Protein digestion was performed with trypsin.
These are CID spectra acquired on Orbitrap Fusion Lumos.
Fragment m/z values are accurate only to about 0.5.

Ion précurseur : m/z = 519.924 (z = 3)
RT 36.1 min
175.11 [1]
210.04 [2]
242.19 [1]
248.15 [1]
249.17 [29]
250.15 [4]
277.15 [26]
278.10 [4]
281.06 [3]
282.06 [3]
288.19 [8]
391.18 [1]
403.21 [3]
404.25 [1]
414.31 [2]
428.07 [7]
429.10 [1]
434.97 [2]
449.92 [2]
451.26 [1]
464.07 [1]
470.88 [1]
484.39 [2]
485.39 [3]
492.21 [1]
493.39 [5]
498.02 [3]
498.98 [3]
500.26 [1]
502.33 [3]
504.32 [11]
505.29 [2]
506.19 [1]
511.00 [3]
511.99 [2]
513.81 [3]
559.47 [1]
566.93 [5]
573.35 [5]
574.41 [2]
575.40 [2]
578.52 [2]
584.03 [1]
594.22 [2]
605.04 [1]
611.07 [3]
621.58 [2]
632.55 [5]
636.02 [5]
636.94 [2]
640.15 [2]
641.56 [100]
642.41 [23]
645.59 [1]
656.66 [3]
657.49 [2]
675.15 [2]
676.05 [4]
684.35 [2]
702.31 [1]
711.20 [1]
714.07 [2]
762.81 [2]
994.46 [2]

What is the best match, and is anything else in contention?
  YLPEHDTEGLDLR, secure, 99%

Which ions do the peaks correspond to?
a2: 249.17
b2: 277.15
y2: 288.19
y3: 403.21
y3 13C: 404.25
b8 2+: 493.39
y5: 573.35
y5 13C: 574.41
b10 2+: 578.52
b11 2+: 636.02
y11 2+: 641.56

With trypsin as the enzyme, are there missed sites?
None present.

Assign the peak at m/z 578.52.
It is b10 2+ at m/z 578.52: the first 10 residues (YLPEHDTEGL), charge 2+.

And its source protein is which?
Isocitrate dehydrogenase [NADP] (H641_08677, U1EUH2), residues 501 to 513.

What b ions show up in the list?
b2, b8, b10 and b11.